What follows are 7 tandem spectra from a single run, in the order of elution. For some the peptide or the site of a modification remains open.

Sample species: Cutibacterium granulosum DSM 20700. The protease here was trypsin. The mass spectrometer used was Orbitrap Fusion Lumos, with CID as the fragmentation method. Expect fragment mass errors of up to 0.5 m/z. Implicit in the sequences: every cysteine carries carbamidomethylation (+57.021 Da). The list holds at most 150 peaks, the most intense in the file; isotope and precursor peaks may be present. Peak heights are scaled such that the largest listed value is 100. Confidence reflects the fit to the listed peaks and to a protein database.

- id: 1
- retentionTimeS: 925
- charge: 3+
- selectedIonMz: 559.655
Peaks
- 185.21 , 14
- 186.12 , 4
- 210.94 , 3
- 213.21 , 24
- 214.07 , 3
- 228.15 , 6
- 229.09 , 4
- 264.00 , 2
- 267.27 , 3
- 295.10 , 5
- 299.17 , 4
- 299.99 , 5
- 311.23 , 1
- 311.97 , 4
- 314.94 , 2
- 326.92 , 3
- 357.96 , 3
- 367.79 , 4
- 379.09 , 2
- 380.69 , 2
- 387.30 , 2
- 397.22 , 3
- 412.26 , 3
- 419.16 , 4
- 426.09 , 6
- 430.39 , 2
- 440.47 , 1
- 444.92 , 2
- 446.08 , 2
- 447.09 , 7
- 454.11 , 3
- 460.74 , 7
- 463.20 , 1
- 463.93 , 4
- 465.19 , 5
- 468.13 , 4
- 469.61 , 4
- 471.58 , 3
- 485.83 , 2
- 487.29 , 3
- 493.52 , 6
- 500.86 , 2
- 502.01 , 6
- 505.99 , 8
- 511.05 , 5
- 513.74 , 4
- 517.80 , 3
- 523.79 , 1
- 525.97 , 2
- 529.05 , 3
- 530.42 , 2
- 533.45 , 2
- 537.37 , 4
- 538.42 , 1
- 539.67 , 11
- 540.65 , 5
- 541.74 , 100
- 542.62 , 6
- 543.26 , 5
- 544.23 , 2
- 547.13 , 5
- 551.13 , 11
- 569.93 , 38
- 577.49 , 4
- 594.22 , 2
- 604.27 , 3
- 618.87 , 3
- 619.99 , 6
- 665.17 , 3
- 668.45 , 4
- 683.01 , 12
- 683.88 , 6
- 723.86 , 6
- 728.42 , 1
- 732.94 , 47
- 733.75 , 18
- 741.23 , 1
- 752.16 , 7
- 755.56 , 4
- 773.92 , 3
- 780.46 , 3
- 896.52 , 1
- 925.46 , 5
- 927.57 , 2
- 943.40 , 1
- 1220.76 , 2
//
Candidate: IVVQVEAAN(deam)SKPHKR, probability 90%
Mods: deamidation on N9; Chemical formula: C73H125N23O22; Bond coverage: 6 of 14; Species: Cutibacterium granulosum
Assigned peaks: a2+ 185.21, b2+ 213.21, y4+ 537.37, y4+ iso1 538.42, b5+ 539.67, b5+ iso1 540.65, y10++ 569.93, b6+ 668.45, y12++ 683.01, y13++ 732.94, b9+ 925.46

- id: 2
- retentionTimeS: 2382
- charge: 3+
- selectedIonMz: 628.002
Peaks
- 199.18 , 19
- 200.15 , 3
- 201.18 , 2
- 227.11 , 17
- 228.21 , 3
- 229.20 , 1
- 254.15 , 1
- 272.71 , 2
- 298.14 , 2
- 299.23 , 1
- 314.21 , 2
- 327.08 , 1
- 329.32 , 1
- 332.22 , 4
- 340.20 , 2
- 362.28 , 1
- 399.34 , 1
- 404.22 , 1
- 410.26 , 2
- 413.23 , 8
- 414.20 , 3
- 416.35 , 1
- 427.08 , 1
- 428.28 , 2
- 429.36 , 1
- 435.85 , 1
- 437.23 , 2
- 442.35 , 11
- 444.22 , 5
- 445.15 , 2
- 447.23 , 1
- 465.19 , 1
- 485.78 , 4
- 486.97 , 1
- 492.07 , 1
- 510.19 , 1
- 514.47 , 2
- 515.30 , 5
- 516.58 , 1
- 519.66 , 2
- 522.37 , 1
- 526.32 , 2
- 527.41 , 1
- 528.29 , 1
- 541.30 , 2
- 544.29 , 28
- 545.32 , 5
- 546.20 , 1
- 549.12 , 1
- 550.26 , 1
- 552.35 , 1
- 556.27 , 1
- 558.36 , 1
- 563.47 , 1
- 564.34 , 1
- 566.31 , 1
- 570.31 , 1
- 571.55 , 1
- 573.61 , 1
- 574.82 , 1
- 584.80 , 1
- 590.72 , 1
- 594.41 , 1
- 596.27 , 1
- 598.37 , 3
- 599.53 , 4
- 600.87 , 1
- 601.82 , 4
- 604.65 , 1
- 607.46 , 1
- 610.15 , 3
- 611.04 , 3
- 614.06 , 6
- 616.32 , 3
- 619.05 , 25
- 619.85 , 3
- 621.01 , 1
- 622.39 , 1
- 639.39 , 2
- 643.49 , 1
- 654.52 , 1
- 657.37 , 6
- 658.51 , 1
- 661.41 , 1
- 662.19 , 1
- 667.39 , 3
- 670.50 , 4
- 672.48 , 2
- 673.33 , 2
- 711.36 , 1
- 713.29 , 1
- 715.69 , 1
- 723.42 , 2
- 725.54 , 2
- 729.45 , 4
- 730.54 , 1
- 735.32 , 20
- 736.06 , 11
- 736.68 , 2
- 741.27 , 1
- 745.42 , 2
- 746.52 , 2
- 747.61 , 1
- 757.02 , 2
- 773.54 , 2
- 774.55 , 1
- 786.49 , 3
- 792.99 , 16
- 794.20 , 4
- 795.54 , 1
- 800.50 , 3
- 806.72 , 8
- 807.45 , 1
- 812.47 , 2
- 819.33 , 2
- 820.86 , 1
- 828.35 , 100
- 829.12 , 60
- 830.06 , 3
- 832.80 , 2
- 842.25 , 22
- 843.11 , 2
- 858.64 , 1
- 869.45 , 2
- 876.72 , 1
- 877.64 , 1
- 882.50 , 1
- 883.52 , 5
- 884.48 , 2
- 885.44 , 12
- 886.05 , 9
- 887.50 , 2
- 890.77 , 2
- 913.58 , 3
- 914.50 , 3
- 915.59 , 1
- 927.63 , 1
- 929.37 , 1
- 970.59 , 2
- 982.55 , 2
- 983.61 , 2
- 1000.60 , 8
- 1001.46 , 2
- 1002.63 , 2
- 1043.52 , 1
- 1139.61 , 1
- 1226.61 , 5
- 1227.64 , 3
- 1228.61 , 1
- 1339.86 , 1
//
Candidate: not identified

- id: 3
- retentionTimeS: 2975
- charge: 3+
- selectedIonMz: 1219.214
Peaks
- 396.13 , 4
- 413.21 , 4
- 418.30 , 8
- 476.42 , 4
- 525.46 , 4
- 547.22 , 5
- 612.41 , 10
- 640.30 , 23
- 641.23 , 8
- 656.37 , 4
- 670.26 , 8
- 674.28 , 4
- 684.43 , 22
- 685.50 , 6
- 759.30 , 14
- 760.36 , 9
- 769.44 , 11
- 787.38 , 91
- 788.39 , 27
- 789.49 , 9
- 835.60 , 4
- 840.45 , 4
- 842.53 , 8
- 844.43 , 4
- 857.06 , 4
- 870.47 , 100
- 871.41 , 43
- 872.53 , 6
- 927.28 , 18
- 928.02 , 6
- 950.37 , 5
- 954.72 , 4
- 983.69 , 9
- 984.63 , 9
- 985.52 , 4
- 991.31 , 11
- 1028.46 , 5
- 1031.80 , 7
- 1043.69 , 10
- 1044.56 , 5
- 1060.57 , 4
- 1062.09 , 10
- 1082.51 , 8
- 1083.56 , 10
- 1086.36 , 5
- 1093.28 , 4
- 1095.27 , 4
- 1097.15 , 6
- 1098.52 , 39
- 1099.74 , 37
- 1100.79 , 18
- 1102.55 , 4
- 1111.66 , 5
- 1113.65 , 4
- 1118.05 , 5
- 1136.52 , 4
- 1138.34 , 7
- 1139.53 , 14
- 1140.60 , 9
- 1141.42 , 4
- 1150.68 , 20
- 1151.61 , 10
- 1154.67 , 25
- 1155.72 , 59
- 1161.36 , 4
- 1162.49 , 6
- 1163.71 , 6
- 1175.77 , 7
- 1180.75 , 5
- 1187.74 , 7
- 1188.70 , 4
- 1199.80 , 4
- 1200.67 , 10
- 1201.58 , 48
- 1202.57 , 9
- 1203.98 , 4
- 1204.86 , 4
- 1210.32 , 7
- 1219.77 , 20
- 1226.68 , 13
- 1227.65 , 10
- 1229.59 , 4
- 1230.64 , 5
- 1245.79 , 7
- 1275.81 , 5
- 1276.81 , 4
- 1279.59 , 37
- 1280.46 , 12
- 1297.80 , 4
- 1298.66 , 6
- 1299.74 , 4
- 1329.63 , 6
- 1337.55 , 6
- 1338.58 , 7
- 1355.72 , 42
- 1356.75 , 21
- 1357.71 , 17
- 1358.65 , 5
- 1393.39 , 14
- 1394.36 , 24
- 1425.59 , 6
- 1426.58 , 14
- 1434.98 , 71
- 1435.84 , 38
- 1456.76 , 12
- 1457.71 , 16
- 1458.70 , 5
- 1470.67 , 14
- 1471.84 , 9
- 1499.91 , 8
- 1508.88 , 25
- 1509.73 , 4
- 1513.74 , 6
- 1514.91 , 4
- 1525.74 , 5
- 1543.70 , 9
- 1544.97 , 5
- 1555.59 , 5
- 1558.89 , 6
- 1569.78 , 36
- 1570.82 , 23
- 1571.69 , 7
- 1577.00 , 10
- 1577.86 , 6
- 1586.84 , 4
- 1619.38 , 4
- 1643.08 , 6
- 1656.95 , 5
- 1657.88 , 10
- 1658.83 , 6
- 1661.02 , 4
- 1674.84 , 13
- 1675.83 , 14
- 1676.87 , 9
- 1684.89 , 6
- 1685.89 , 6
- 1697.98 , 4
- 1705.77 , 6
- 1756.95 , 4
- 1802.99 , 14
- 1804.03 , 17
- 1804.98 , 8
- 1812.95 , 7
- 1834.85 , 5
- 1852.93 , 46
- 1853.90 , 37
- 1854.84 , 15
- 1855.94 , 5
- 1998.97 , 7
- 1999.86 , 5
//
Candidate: MIEEHFPVDMQVSMKPADVDESGPDGEHESGVR with an M+1 precursor, probability 90%; else MIEEHFPVDMQ(deam)VSMKPADVDESGPDGEHESGVR, probability 10%
A deamidated peptide is hard to tell from a heavier isotope of the unmodified one.
Mods: none; Chemical formula: C153H236N42O56S3; Bond coverage: 20 of 32
Assigned peaks for the leading candidate: y4+ 418.30, b5+ 640.30, b5+ iso1 641.23, y6+ 684.43, y6+ iso1 685.50, b6-H2O+ 769.44, b6+ 787.38, b6+ iso1 788.39, y8+ 870.47, y8+ iso1 871.41, y18++ 927.28, y19++ or b27+++ 991.31, b18++ 1043.69, y10+ 1082.51, b9+ 1098.52, y11+ 1139.53, y11+ iso1 1140.60, b20++ 1150.68, a10+ 1201.58, y12+ 1226.68, y12+ iso1 1227.65, b10+ 1229.59, y13-NH3+ 1338.58, y13+ 1355.72, y13+ iso1 1356.75, b25++ 1393.39, y27++ 1434.98, b12+ 1456.76, y14+ 1470.67, y14+ iso1 1471.84, b13-H2O+ 1525.74, b13+ 1543.70, y15+ 1569.78, y15+ iso1 1570.82, y29++ 1577.00, b29++ 1619.38, b14+ 1674.84, b14+ iso1 1675.83, y16+ 1684.89, y16+ iso1 1685.89, y31++ 1705.77, b15+ 1802.99, b15+ iso1 1804.03, y18-H2O+ 1834.85, y18+ 1852.93, y18+ iso1 1853.90

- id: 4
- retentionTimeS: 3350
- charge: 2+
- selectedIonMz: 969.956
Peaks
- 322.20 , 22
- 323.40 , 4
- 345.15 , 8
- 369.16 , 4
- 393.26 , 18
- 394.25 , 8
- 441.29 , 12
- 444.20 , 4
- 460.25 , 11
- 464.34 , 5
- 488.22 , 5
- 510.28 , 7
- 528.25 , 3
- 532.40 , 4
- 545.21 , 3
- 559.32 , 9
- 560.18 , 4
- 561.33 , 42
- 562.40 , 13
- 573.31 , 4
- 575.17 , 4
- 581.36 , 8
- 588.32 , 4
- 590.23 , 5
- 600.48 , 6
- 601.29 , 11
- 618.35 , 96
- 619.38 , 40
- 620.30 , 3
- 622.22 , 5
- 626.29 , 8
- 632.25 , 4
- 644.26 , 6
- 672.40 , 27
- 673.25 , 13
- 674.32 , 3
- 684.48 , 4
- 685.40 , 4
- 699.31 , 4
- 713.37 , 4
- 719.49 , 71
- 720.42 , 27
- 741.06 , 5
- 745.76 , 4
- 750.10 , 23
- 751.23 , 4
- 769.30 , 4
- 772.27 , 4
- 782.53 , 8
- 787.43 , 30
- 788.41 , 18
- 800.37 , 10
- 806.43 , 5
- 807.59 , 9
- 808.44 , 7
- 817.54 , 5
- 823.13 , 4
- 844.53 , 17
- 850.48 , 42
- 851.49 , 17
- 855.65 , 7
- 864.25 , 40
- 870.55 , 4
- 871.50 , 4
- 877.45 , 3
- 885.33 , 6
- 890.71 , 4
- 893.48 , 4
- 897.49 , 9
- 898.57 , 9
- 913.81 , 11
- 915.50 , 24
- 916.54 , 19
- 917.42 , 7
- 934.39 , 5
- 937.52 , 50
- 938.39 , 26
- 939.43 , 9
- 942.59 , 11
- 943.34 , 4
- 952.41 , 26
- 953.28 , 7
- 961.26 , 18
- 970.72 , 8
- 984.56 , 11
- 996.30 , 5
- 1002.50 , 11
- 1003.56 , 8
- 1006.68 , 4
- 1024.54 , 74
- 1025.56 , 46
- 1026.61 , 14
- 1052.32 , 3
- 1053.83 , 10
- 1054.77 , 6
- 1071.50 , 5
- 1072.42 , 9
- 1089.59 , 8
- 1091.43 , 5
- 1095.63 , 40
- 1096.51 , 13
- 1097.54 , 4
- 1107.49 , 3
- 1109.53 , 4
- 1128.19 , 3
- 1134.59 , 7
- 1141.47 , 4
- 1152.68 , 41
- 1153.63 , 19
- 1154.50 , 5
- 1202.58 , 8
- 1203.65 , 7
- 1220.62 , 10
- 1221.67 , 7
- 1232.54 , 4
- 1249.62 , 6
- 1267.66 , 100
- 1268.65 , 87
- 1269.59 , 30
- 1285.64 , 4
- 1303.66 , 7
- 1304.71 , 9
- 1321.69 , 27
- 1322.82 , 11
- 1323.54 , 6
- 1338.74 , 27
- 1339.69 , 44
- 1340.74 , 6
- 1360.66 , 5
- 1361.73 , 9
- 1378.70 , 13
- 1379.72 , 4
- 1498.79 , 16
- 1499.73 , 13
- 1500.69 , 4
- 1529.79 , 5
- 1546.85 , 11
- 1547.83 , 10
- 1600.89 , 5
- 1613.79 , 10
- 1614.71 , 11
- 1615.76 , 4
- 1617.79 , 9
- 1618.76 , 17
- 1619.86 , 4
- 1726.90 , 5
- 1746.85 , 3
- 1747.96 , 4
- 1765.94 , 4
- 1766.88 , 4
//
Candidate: IVLDCAN(deam)GASSMTGPAAFR, probability 99%
Mods: deamidation on N7; Chemical formula: C81H131N23O28S2; Bond coverage: 16 of 18; Species: Cutibacterium granulosum
Assigned peaks: y2+ 322.20, y3+ 393.26, b4+ 441.29, y4+ 464.34, y5+ 561.33, y5+ iso1 562.40, a5+ 573.31, y6-H2O+ 600.48, b5+ 601.29, y6+ 618.35, y6+ iso1 619.38, b6+ 672.40, b6+ iso1 673.25, y7+ 719.49, y7+ iso1 720.42, y15++ 750.10, b7+ 787.43, b7+ iso1 788.41, y16++ 807.59, b8+ 844.53, y8+ 850.48, y8+ iso1 851.49, y17++ 864.25, b9-H2O+ 897.49, b9+ 915.50, y9+ 937.52, y9+ iso1 938.39, prec-H2O++ 961.26, b10-H2O+ 984.56, b10+ 1002.50, b10+ iso1 1003.56, y10+ 1024.54, y10+ iso1 1025.56, b11-H2O+ 1071.50, b11+ 1089.59, y11+ 1095.63, y11+ iso1 1096.51, y12-H2O+ 1134.59, y12+ 1152.68, y12+ iso1 1153.63, b12-H2O+ 1202.58, b12+ 1220.62, b12+ iso1 1221.67, y13-H2O+ 1249.62, y13+ 1267.66, y13+ iso1 1268.65, b13-H2O+ 1303.66, b13-NH3+ 1304.71, b13+ or y14-NH3+ 1321.69, y14+ 1338.74, b14-H2O+ 1360.66, b14-NH3+ 1361.73, b14+ 1378.70, b14+ iso1 1379.72, y15+ 1498.79, y15+ iso1 1499.73, b16-NH3+ 1529.79, b16+ 1546.85, b16+ iso1 1547.83, y16+ 1613.79, y16+ iso1 1614.71, b17+ 1617.79, y17+ 1726.90, b18-H2O+ 1746.85

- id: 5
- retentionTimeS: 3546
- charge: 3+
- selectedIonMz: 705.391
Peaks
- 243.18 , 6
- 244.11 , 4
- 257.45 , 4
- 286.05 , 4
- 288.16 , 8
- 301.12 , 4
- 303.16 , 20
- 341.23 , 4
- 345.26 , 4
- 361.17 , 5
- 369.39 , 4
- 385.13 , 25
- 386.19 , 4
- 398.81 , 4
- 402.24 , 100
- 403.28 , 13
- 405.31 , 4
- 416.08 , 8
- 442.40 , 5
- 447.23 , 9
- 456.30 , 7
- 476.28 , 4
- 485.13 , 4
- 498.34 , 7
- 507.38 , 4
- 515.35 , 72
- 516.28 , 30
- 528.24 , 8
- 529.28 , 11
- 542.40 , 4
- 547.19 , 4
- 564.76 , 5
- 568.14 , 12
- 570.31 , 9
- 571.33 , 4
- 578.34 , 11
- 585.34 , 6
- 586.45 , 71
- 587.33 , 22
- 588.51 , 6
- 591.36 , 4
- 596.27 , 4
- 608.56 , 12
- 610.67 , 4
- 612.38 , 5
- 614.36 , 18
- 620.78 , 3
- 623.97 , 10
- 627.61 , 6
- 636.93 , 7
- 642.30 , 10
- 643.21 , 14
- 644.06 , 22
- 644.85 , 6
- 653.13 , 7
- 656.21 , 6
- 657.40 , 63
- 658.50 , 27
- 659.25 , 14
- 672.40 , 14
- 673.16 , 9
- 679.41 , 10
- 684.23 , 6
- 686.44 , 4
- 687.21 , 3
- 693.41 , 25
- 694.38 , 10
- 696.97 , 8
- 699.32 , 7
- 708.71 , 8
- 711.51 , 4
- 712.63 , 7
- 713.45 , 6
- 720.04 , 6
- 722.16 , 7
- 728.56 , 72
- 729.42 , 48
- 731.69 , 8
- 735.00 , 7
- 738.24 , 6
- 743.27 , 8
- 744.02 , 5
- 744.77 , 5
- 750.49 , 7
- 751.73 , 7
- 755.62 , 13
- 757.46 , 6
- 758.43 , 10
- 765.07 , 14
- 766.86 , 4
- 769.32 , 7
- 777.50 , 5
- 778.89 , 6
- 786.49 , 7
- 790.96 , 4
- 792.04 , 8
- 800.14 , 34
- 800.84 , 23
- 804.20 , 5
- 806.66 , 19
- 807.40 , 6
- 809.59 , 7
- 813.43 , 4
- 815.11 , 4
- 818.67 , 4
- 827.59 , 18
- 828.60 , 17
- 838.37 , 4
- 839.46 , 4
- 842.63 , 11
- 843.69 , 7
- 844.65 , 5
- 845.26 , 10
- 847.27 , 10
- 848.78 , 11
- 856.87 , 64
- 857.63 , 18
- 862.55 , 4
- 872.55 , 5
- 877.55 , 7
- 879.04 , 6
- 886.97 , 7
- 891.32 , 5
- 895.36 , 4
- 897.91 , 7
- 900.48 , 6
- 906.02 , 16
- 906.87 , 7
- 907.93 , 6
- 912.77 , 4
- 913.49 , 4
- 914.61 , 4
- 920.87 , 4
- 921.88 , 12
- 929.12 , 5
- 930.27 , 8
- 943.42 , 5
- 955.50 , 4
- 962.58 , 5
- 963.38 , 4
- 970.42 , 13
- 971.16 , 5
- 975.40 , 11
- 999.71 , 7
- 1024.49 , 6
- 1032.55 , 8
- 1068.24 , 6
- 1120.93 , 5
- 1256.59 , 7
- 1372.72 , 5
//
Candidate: RVICALSGGVDSAVAAALVQR with an M+1 precursor, probability 98%
Mods: only the fixed ones; Chemical formula: C89H157N29O28S; Bond coverage: 9 of 20; Species: Cutibacterium granulosum
Assigned peaks: y2+ 303.16, b3+ 369.39, y3+ 402.24, y3+ iso1 403.28, y4+ 515.35, y4+ iso1 516.28, b4+ 529.28, y5+ 586.45, y5+ iso1 587.33, b12++ 608.56, b13++ 644.06, y6+ or y14++ 657.40, b14++ 693.41, y7+ 728.56, b16-H2O++ 755.62, b17++ 800.14, y8+ 827.59, b18++ 856.87, b19++ 906.02

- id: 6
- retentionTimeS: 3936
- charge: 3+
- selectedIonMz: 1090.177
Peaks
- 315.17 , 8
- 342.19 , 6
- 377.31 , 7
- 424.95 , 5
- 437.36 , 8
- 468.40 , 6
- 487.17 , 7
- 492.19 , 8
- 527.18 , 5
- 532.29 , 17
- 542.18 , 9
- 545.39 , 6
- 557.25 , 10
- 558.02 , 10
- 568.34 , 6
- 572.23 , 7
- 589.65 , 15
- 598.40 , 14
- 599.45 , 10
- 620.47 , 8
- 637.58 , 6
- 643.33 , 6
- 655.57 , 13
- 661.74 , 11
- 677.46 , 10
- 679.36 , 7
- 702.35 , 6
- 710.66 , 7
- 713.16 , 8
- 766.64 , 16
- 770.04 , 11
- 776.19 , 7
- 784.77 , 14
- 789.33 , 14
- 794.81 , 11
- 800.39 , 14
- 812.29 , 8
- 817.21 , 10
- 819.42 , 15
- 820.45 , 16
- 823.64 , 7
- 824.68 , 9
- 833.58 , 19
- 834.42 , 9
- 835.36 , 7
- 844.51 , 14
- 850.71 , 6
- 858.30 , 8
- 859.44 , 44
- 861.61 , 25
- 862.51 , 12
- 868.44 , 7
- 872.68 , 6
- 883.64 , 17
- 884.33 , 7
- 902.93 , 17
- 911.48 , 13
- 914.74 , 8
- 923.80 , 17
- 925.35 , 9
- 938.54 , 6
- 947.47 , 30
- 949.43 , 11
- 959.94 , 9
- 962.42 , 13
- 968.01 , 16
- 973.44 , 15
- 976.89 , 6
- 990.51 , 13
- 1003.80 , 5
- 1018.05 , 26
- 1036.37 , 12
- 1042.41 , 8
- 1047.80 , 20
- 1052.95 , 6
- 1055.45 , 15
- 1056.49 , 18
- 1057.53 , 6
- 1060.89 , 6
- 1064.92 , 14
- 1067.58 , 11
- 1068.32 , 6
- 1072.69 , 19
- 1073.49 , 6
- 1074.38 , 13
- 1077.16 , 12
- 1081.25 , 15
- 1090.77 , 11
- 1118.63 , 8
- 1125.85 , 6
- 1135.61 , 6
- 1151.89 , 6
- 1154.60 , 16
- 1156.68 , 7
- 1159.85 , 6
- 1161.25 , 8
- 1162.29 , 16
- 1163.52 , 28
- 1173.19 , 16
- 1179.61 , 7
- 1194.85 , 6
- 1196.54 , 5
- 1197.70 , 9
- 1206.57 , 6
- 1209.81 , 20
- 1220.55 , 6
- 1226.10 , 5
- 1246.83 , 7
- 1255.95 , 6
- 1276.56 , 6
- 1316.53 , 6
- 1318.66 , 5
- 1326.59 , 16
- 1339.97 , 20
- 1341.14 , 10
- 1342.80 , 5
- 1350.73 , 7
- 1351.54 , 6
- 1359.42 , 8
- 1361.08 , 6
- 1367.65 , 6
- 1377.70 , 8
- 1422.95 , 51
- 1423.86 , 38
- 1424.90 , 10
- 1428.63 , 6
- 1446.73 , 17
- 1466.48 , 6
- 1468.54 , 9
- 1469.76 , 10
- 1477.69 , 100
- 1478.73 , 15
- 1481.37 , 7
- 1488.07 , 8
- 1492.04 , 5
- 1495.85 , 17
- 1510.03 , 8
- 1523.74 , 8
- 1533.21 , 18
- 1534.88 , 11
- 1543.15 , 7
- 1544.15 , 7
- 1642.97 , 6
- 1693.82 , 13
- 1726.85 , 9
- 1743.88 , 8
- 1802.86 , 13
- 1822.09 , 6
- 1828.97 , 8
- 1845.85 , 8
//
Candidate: WQPTWRPEDYSSPQSPYTNNPFVLDSR with an M+1 precursor, probability 80%; else WQPTWRPEDYSSPQSPYTN(deam)NPFVLDSR, probability 15%
A deamidated peptide is hard to tell from a heavier isotope of the unmodified one.
Species: Cutibacterium granulosum
Assigned peaks for the leading candidate: b2+ 315.17, y3+ 377.31, y14++ 819.42, y7+ 833.58, y7+ iso1 834.42, y16++ 911.48, b15++ 923.80, y8+ 947.47, y18++ 1036.37, b19++ 1161.25, b9-NH3+ 1179.61, b9+ 1196.54, y12+ 1422.95, y12+ iso1 1423.86, b11+ 1446.73, y25++ 1477.69, y16+ 1822.09, b15+ 1845.85

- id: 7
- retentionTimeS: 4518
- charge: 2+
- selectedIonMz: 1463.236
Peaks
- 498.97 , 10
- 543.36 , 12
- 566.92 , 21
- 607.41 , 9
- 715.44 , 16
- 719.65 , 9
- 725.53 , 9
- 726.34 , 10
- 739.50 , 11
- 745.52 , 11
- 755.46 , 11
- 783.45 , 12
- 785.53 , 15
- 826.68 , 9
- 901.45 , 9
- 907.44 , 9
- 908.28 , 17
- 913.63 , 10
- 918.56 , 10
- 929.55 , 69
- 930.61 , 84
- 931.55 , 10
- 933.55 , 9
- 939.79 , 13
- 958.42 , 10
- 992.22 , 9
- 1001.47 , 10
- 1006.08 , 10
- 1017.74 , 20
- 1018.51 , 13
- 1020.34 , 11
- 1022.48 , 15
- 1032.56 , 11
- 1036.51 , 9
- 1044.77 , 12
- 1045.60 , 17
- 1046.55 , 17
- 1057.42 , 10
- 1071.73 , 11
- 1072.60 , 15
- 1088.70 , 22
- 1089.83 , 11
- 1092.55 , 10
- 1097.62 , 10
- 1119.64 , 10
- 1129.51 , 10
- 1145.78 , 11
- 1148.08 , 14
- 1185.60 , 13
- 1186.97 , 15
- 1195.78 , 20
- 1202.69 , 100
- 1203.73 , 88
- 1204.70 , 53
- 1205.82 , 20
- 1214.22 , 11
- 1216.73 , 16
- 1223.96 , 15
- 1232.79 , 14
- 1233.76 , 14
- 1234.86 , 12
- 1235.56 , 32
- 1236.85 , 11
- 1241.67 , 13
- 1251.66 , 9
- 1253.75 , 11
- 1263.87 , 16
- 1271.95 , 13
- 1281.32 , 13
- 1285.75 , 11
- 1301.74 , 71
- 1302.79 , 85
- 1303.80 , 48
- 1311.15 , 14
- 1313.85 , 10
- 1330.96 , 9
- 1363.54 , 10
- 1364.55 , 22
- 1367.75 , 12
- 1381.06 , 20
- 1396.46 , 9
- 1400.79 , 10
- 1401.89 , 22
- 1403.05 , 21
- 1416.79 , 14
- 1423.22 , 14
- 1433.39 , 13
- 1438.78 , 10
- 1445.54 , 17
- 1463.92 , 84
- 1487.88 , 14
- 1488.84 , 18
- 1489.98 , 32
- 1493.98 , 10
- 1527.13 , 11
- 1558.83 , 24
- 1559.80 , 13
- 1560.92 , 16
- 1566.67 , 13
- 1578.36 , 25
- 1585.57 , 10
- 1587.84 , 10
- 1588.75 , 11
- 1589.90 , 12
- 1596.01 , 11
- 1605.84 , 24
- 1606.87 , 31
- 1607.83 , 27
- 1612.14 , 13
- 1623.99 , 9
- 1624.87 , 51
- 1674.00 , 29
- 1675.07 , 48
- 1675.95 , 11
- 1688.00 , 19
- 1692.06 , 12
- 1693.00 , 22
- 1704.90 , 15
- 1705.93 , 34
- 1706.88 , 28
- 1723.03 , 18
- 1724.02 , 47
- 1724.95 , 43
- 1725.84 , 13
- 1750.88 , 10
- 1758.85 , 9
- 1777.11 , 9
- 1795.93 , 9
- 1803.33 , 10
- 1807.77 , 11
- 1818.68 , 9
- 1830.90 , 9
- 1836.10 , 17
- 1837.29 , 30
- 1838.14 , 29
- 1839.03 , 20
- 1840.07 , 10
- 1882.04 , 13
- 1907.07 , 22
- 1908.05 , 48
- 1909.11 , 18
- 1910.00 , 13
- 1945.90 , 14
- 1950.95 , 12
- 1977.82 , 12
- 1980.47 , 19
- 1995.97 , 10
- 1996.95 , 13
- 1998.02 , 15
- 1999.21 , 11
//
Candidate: SGSISVAMGN(deam)LAYDASVVGTDPSSDLAVLK, probability 85%; else SGSISVAMGNLAYDASVVGTDPSSDLAVLK with an M+1 precursor, probability 5%
A deamidated peptide is hard to tell from a heavier isotope of the unmodified one.
Mods: deamidation on N10; Chemical formula: C125H205N31O47S; Bond coverage: 12 of 29; Species: Cutibacterium granulosum
Assigned peaks for the leading candidate: y5+ 543.36, b8-H2O+ 715.44, y7+ 745.52, y9+ 929.55, b11-NH3+ 1001.47, y10+ 1044.77, b12-NH3+ 1072.60, y11+ 1145.78, y12+ 1202.69, y12+ iso1 1203.73, b13-NH3+ 1235.56, y13+ 1301.74, b14+ 1367.75, y14+ 1400.79, b15+ 1438.78, y15+ 1487.88, y16+ 1558.83, y16+ iso1 1559.80, b17-H2O+ 1606.87, b17+ 1624.87, y17+ 1674.00, b18-H2O+ 1705.93, b18+ 1724.02, b18+ iso1 1724.95, b20+ 1882.04, y19+ 1908.05, y19+ iso1 1909.11